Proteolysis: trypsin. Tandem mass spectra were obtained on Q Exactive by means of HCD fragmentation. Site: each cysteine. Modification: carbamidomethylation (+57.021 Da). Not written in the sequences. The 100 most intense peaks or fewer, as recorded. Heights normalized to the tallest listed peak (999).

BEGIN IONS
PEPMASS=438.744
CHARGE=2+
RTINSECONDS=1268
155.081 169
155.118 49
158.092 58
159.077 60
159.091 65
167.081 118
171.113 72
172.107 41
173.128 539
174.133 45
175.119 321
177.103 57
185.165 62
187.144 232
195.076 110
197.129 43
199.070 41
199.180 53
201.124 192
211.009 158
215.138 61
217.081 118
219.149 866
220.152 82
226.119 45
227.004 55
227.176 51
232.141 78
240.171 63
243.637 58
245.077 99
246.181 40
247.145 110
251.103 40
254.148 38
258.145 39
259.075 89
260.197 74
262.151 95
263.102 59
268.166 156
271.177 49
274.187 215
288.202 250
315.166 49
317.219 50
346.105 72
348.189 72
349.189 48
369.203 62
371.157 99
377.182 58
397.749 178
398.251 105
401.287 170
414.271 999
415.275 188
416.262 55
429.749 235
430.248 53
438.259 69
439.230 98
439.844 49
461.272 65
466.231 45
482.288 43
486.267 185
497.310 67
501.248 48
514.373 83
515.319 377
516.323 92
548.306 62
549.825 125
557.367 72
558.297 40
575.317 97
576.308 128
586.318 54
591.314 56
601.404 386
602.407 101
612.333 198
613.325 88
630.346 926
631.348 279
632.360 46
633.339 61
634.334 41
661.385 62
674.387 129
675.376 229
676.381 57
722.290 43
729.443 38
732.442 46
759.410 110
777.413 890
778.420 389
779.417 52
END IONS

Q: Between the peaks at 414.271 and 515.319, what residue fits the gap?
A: Gap 101.048: threonine (T), residue mass 101.048.

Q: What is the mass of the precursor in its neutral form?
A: 875.473 Da; that is (m/z − 1.00728) times 2.

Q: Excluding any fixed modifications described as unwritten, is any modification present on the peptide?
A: The answer is no.

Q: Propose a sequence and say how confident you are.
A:
1. VFDTPGLK [confident, 99%]

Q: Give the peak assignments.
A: 219.15 = a2, 220.15 = a2 iso1, 247.15 = b2, 260.20 = y2, 268.17 = internal PGL, 317.22 = y3, 371.16 = internal DTPG, 414.27 = y4, 415.28 = y4 iso1, 497.31 = y5-H2O, 515.32 = y5, 516.32 = y5 iso1, 612.33 = y6-H2O, 613.33 = y6-NH3, 630.35 = y6, 631.35 = y6 iso1, 759.41 = y7-H2O, 777.41 = y7, 778.42 = y7 iso1, 779.42 = y7 iso2